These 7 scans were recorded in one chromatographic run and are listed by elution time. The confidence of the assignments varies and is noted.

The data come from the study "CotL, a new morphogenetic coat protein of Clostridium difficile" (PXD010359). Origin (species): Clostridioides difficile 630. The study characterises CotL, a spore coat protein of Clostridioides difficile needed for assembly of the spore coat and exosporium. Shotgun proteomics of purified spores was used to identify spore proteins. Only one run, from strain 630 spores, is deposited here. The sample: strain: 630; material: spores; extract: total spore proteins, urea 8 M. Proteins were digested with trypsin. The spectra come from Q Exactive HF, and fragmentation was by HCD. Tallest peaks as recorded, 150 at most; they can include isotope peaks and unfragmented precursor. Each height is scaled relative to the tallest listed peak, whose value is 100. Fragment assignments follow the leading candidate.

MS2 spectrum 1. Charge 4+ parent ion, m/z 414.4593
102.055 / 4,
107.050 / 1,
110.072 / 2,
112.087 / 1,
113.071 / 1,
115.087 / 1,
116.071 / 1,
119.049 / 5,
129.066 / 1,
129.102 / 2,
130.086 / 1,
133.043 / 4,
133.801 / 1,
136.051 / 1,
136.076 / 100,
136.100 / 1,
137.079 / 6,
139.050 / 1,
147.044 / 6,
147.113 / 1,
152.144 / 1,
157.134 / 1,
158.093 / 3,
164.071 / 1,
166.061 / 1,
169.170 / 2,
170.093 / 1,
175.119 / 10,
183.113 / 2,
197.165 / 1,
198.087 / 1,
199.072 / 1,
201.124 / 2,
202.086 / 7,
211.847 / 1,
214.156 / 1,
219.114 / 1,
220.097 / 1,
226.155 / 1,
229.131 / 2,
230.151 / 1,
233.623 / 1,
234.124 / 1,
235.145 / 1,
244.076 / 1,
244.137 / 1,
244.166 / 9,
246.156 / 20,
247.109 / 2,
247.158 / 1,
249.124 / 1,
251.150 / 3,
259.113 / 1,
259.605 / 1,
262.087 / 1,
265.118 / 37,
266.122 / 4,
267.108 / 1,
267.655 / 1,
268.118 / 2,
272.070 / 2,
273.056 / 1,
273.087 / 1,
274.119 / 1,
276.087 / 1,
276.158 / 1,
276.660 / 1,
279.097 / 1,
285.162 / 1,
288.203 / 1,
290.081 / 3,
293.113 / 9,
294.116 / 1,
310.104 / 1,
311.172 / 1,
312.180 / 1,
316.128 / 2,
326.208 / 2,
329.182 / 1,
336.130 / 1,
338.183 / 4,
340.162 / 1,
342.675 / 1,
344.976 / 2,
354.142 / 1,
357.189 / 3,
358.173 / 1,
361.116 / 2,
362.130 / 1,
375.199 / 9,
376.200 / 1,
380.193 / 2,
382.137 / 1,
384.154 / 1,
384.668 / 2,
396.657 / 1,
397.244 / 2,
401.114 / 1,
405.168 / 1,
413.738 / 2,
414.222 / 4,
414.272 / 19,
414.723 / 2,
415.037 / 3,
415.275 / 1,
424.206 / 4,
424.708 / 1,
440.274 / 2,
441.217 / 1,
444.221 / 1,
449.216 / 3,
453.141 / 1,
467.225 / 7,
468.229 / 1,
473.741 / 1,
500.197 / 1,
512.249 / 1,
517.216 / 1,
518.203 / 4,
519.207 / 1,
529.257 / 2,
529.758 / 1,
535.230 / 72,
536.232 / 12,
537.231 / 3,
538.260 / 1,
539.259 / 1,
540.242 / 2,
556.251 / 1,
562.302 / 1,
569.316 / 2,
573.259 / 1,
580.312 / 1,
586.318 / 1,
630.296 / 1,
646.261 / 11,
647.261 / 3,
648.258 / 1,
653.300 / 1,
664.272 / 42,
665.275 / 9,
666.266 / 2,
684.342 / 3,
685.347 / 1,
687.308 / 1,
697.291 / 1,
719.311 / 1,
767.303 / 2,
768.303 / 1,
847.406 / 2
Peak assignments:
136.076  imm Y
467.225  b4
137.079  imm Y isotope
424.206  y6^2
102.055  imm E
449.216  b4-H2O
684.342  y5
251.150  b2
529.257  y8-H2O^2
129.102  y1-H2O
380.193  b3
440.274  y3
847.406  y6
110.072  imm H
569.316  y4
473.741  y7^2
342.675  y5^2
147.113  y1
468.229  b4 isotope
276.158  y4-H2O^2
382.137  int N[+0.9840]EH
424.708  y6^2 isotope
562.302  b5-H2O
276.660  y4-H2O^2 isotope
336.130  int HES-H2O
529.758  y8-H2O^2 isotope
685.347  y5 isotope
112.087  imm R-NH3
130.086  y1-NH3
580.312  b5
354.142  int HES
285.162  y4^2
538.260  y8^2
Peptide candidates: {"IHESIEVYN[+0.9840]EHRK": 0.98}
Elemental formula: C72H111N21O24
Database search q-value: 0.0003
Neutral mass: 1653.808 Da
Order not fixed by the main ion series: I1-H2, H11-R12

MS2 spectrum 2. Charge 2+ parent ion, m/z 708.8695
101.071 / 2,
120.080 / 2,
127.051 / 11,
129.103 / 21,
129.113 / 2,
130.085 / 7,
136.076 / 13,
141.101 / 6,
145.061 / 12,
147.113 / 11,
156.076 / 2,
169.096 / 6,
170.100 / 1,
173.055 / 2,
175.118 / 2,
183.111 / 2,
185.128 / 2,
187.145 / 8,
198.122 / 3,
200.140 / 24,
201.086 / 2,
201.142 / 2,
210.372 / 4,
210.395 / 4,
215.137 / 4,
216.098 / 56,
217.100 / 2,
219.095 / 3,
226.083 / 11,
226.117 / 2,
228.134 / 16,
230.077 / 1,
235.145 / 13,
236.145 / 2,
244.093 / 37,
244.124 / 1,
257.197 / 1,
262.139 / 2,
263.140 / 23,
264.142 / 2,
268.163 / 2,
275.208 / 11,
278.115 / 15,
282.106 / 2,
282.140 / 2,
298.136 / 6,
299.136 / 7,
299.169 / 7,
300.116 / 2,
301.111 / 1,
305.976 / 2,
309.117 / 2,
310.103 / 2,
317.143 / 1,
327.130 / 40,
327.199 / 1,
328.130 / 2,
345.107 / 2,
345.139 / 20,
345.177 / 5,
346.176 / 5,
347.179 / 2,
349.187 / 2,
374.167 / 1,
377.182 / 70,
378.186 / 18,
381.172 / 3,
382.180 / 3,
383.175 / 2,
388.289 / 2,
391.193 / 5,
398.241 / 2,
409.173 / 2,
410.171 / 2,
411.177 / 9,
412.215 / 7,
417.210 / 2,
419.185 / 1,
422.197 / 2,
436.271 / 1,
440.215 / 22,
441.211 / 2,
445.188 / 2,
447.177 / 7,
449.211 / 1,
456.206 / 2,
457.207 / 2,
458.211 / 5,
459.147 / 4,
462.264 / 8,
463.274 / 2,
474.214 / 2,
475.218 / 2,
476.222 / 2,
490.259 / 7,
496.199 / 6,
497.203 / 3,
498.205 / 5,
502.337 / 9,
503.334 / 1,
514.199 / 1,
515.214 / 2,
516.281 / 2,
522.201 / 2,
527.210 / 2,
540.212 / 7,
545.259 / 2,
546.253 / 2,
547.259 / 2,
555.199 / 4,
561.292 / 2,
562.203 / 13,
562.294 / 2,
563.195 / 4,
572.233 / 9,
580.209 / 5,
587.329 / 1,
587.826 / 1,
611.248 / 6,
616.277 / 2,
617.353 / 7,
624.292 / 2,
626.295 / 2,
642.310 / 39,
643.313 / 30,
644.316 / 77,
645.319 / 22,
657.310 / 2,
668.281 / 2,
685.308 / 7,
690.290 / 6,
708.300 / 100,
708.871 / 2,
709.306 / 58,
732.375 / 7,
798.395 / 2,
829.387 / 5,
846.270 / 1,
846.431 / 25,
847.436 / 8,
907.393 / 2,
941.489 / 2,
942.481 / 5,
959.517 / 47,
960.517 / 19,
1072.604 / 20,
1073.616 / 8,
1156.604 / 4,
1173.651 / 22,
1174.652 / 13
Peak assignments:
216.098  a2
959.517  y8
327.130  b3-H2O
244.093  b2
846.431  y7
1173.651  y10
440.215  b4-H2O
129.103  y1-H2O
345.139  b3
1072.604  y9
960.517  y8 isotope
1174.652  y10 isotope
145.061  a1
226.083  b2-H2O
147.113  y1
275.208  y2
502.337  y4
847.436  y7 isotope
1073.616  y9 isotope
617.353  y5
130.085  y1-NH3
732.375  y6
942.481  y8-NH3
1156.604  y10-NH3
459.147  int NDDN
345.107  int NDD
173.055  b1
708.871  precursor^2
941.489  y8-H2O
388.289  y3
328.130  b3-H2O isotope
217.100  a2 isotope
587.826  y10^2 isotope
317.143  a3
587.329  y10^2
257.197  y2-H2O
Peptide candidates: {"[+57.0215]-DATILNDDNIKK": 0.55, "D[+57.0215]ATILNDDNIKK": 0.25, "anything else": 0.20}
Neutral mass: 1415.724 Da

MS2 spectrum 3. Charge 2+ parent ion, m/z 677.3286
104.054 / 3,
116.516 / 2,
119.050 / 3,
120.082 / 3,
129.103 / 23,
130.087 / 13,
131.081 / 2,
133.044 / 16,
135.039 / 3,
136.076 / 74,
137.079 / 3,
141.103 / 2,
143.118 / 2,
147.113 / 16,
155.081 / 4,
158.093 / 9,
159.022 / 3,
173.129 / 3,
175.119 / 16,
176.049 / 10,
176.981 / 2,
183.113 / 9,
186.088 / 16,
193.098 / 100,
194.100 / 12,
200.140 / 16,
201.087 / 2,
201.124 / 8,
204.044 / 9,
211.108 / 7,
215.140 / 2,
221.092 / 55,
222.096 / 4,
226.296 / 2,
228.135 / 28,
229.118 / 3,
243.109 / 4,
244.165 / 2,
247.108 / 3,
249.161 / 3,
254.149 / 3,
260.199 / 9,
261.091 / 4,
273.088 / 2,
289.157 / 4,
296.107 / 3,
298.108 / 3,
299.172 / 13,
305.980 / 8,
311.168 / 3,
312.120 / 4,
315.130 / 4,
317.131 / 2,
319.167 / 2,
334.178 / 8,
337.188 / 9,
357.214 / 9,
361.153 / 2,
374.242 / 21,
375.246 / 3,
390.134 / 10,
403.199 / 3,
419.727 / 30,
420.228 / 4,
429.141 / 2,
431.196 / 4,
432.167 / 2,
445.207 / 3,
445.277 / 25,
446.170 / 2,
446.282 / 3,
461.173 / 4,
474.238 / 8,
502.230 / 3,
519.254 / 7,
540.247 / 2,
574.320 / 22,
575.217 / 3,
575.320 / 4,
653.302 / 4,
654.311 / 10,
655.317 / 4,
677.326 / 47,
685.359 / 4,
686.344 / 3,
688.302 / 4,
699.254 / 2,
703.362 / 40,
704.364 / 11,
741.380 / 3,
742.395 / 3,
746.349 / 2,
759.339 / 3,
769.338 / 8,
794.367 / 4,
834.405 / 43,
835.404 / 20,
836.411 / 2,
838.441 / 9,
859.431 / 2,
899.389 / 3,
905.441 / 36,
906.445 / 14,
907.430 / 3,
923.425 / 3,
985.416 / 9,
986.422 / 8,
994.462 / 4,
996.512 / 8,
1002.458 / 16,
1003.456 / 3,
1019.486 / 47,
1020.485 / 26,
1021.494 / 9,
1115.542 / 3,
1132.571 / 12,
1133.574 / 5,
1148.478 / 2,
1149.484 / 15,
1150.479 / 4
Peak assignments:
193.098  a2
136.076  imm Y
221.092  b2
1019.486  y9
834.405  y7
703.362  y6
905.441  y8
228.135  int LN
1020.485  y9 isotope
445.277  y4
129.103  y1-H2O
574.320  y5
374.242  y3
835.404  y7 isotope
1002.458  y9-NH3
147.113  y1
186.088  int NA
200.140  int LN-CO
906.445  y8 isotope
299.172  int LNA
130.087  y1-NH3
194.100  a2 isotope
1132.571  y10
704.364  y6 isotope
390.134  int MEE
1021.494  y9 2nd isotope
158.093  int NA-CO
357.214  y3-NH3
260.199  y2
334.178  b3
519.254  b5
1133.574  y10 isotope
685.359  y6-H2O
222.096  b2 isotope
575.320  y5 isotope
315.130  int EAN
431.196  b4-NH3
461.173  int AMEE
261.091  int ME
137.079  imm Y isotope
502.230  b5-NH3
375.246  y3 isotope
1003.456  y9-NH3 isotope
1115.542  y10-NH3
446.282  y4 isotope
686.344  y6-NH3
104.054  imm M
836.411  y7 2nd isotope
446.170  int NAME
201.087  int EA
317.131  int NAM
Peptide candidates: {"GYLNAMEEANLK as its M+1 isotope": 0.99}
Elemental formula: C58H93N15O20S
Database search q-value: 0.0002
Neutral mass: 1352.643 Da (M+1 peak)
Order not fixed by the main ion series: G1-Y2

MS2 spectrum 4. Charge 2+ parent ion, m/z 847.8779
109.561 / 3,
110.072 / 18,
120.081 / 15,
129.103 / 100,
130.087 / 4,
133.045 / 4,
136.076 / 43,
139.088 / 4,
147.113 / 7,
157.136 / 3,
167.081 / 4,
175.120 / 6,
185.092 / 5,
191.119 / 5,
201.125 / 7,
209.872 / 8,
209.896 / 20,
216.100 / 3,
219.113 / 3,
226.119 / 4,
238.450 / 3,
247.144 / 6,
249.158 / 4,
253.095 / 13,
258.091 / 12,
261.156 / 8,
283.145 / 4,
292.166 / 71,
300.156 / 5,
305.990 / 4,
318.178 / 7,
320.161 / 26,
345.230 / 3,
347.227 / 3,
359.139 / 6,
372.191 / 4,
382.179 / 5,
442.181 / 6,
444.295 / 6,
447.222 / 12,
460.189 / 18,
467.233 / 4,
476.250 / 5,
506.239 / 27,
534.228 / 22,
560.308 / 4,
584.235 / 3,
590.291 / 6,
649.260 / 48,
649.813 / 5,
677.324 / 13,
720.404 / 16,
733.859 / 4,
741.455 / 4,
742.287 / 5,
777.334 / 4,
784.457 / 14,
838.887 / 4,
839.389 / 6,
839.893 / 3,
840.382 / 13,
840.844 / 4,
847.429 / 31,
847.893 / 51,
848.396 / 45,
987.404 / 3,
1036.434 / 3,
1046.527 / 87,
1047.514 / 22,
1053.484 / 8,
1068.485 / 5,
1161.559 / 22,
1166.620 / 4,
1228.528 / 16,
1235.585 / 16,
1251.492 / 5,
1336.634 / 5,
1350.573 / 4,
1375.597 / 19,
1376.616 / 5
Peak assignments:
129.103  a1
292.166  a2
136.076  imm Y
320.161  b2
1375.597  y11
1228.528  y10
120.081  imm F
840.382  y7
677.324  y6
261.156  y2
147.113  y1
590.291  y5
476.250  y4
742.287  b5
467.233  b3
133.045  imm C(cam)
372.191  y3-NH3
130.087  y1-NH3
Peptide candidates: {"[+57.0215]-VYFC[+57.0215]DLYSNSQNK": 0.70, "anything else": 0.30}
Neutral mass: 1693.741 Da

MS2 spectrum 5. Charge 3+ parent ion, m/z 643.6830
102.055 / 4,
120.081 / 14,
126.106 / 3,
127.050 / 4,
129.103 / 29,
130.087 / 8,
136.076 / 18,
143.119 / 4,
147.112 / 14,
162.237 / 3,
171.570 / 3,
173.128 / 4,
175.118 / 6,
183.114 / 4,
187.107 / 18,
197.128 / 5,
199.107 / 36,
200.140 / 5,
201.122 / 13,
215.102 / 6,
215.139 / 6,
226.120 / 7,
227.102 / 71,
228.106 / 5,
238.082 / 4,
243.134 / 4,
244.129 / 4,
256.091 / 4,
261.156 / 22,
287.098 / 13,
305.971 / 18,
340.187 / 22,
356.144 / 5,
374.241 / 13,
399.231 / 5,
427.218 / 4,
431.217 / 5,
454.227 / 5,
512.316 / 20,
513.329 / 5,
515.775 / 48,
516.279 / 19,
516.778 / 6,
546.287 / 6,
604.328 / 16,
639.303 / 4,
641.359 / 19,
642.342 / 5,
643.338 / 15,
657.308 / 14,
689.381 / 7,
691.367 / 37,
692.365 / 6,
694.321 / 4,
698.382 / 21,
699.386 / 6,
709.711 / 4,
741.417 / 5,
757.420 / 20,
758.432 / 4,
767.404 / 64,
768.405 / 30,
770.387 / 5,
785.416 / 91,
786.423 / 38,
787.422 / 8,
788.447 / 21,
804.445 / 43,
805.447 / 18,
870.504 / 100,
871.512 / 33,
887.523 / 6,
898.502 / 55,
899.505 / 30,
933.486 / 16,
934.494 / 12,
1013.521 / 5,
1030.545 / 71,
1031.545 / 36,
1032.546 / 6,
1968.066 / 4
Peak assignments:
870.504  a8
785.416  b7
227.102  int PE
1030.545  y9
767.404  b7-H2O
898.502  b8
515.775  y9^2
804.445  y7
786.423  b7 isotope
691.367  y6
1031.545  y9 isotope
199.107  int PE-CO
871.512  a8 isotope
899.505  b8 isotope
768.405  b7-H2O isotope
129.103  y1-H2O
261.156  y2
340.187  int IPE
698.382  b6
757.420  a7
512.316  b4
641.359  b5
516.279  y9^2 isotope
805.447  y7 isotope
604.328  y5
933.486  y8
147.112  y1
657.308  int PEISTE
374.241  y3
201.122  int SI
934.494  y8 isotope
130.087  y1-NH3
787.422  b7 2nd isotope
692.365  y6 isotope
215.139  int EL-CO
699.386  b6 isotope
516.778  y9^2 2nd isotope
1032.546  y9 2nd isotope
228.106  int PE isotope
399.231  b3
1013.521  y9-NH3
102.055  imm E
243.134  int EL
173.128  int SI-CO
244.129  y2-NH3
427.218  int SIPE
183.114  int SI-H2O
Peptide candidates: {"RELIEGSIPEISTELNK as its M+1 isotope": 0.99}
Elemental formula: C83H142N22O30
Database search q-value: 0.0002
Neutral mass: 1928.027 Da (M+1 peak)
Order not fixed by the main ion series: R1-L3, T13-E14

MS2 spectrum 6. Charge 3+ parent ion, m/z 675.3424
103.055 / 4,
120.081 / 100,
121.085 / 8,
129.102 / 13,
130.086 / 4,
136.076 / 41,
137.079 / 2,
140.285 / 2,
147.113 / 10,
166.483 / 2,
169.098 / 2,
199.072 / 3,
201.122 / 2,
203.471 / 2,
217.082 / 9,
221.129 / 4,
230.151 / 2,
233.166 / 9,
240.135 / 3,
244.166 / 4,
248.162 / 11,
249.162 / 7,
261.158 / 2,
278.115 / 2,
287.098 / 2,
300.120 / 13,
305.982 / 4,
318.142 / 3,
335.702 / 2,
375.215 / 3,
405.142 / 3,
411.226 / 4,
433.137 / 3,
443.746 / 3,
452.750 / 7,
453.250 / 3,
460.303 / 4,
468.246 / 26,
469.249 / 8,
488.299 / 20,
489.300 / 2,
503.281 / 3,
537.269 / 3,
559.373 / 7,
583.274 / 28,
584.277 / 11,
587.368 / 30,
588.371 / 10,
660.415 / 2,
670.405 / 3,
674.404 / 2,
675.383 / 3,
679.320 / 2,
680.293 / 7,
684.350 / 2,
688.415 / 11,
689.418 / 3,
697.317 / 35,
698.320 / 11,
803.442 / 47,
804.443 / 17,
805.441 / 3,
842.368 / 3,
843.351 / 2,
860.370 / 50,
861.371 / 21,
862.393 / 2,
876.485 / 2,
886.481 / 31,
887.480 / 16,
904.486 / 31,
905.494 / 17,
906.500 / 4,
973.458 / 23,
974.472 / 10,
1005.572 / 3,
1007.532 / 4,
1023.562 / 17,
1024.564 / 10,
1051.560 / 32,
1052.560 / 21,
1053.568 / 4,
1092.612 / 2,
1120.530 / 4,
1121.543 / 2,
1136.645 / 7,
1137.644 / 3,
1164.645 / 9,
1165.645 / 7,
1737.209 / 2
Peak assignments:
120.081  imm F
803.442  b7
136.076  imm Y
697.317  y6
1051.560  b9
886.481  b8-H2O
904.486  b8
587.368  b5
583.274  y5
468.246  y4
973.458  y8
1052.560  b9 isotope
488.299  b4
1023.562  a9
905.494  b8 isotope
804.443  b7 isotope
887.480  b8-H2O isotope
129.102  y1-H2O
584.277  y5 isotope
698.320  y6 isotope
688.415  b6
248.162  y2
147.113  y1
1024.564  a9 isotope
588.371  b5 isotope
233.166  int FI-CO
1164.645  b10
217.082  int TD
121.085  imm F isotope
469.249  y4 isotope
559.373  a5
680.293  y6-NH3
452.750  b8^2
1136.645  a10
1165.645  b10 isotope
1053.568  b9 2nd isotope
906.500  b8 2nd isotope
411.226  y3
130.086  y1-NH3
1120.530  y9
460.303  a4
375.215  b3
453.250  b8^2 isotope
443.746  b8-H2O^2
842.368  y7-H2O
689.418  b6 isotope
1137.644  a10 isotope
199.072  int TD-H2O
670.405  b6-H2O
805.441  b7 2nd isotope
843.351  y7-NH3
335.702  b6-H2O^2
261.158  int FI
201.122  int VT
230.151  y2-H2O
489.300  b4 isotope
278.115  int YN
287.098  int NN[+0.9840]G
137.079  imm Y isotope
Peptide candidates: {"RAFIVTDTFLYNN[+0.9840]GYTK": 0.99}
Elemental formula: C94H138N22O28
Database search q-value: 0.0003
Neutral mass: 2023.005 Da
Order not fixed by the main ion series: R1-F3

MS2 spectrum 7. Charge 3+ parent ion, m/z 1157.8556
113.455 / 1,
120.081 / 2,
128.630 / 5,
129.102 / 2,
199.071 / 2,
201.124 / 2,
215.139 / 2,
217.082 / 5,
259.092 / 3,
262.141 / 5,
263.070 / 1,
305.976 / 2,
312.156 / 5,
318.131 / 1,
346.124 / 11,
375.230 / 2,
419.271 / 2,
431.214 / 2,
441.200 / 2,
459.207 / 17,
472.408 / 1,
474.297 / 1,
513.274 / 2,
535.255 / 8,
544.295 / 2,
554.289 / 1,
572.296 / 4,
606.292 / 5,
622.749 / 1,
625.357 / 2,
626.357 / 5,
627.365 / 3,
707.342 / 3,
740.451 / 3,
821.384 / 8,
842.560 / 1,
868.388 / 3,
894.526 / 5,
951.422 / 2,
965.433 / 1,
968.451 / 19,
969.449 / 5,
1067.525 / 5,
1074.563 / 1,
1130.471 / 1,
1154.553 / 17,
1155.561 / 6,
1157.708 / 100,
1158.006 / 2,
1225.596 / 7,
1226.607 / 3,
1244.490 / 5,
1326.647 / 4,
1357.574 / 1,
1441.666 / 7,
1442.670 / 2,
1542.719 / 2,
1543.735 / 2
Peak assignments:
968.451  y8
459.207  b4
1154.553  y10
346.124  int SEE
535.255  y4
821.384  y7
1225.596  y11
1441.666  y13
1155.561  y10 isotope
969.449  y8 isotope
262.141  y2
312.156  b3-H2O
606.292  y5
1067.525  y9
217.082  int SE
572.296  b5
1326.647  y12
707.342  y6
1226.607  y11 isotope
259.092  int EE
951.422  y8-NH3
1442.670  y13 isotope
1543.735  y14 isotope
1542.719  y14
129.102  y1-H2O
375.230  y3
201.124  b2
441.200  b4-H2O
431.214  a4
199.071  int SE-H2O
215.139  int LT
120.081  imm F
965.433  b16^2
263.070  int M[+15.9949]D
318.131  int TDT
554.289  b5-H2O
Peptide candidates: {"ISEEIPFEHDIEM[+15.9949]DN[+0.9840]LTDTASVFNTAC[+57.0215]IDK": 0.55, "ISEEIPFEHDIEM[+15.9949]DNLTDTASVFNTAC[+57.0215]IDK as its M+1 isotope": 0.35}
Neutral mass: 3470.545 Da